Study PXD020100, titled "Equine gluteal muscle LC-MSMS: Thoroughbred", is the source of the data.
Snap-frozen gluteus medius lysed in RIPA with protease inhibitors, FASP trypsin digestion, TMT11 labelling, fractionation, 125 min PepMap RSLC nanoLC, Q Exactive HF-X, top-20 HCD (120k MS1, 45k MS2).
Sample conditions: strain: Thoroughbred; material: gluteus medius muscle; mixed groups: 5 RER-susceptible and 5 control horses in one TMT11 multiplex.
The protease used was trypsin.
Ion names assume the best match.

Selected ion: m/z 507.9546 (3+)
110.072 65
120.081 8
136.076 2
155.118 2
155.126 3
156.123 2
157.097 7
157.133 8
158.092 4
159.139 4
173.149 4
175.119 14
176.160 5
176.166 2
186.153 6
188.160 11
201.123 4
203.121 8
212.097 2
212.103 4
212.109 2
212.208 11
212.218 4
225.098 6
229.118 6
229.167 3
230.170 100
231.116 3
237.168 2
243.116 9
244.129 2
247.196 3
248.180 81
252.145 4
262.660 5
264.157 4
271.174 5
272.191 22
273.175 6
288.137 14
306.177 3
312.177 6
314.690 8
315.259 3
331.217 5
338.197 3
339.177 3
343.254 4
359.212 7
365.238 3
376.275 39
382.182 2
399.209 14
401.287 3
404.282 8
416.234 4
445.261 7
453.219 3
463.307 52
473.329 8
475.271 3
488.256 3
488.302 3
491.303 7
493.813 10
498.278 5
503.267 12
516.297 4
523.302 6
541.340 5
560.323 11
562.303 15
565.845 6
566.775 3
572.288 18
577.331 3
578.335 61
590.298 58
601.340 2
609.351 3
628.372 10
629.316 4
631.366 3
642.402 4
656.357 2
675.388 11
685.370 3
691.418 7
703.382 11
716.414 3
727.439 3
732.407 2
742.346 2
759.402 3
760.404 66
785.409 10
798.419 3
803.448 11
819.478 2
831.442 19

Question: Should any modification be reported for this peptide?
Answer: Yes; a TMT 6/10/11-plex tag on the N-terminus and a TMT 6/10/11-plex tag on K11.

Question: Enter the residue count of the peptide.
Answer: Its length is 11 residues.

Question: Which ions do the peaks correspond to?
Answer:
y1 +K(tmt)	376.275
y2 +S	463.307
y3 +D	578.335
y4 +I	691.418
y6 +GA	819.478
b1 +(tmt)-E	359.212
b2 +G	416.234
b3 +S	503.267
b4 +S	590.298
b5 +I	703.382
b6 +G	760.404
b7 +A	831.442
y3-H2O	560.323
b4-H2O	572.288
b5-H2O	685.370
a1	331.217
a3	475.271
a4	562.303
a5	675.388
a6	732.407
a7	803.448
cleaved tag	230.170

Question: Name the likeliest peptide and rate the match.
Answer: (tmt)-EGSSIGAIDSK(tmt) (prob. 99%)

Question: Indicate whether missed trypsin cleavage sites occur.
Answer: It has none.

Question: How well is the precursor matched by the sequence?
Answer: Expected m/z 507.9557; deviation -2.1 ppm.

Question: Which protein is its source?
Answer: Citrate synthase (CS, F6XMS1), residues 223 to 233; it is shared, with other genes numbering 1.